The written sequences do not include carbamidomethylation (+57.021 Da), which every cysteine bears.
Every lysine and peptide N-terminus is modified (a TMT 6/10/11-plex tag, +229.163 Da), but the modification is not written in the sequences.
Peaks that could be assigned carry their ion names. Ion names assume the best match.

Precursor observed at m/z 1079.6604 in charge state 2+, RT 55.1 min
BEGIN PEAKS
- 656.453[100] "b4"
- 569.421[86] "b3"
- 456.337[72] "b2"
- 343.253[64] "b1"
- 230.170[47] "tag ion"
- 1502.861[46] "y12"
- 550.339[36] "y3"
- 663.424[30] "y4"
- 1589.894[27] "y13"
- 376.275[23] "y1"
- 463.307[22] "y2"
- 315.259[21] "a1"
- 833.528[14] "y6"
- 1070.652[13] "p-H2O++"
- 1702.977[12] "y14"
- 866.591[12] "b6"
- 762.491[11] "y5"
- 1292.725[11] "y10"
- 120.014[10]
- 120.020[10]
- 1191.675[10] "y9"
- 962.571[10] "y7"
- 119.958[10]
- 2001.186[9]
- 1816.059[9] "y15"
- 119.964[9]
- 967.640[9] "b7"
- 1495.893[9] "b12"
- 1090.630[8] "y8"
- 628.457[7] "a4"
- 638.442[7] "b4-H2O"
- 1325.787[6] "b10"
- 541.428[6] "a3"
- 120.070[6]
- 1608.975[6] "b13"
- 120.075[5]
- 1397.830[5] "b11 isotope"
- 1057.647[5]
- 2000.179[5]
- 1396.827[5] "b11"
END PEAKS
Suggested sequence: ILLSPLTTQEAVLSSK
Confidence: confident
Modified residues: only the fixed ones | Chemical formula: C92[13C]8H174N20[15N]2O29 | Calculated monoisotopic mass: 2157.3026 Da | Backbone bonds with an ion: 14 of 15 | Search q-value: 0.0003 | Source protein: Fic family protein (E8L03_10890, A0ABX6NKT3) | Protein positions: 49-64 | Organism: Oceanidesulfovibrio marinus | Specificity: one end was not made by the enzyme | Order not shown by the fragments: P5-L6

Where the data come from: Sample origin: Oceanidesulfovibrio marinus. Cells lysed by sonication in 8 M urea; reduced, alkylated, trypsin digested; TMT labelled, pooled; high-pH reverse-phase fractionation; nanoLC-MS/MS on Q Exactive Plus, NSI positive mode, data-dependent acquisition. Protease: trypsin. Peptides were fragmented with HCD and the spectra were recorded on Q Exactive Plus.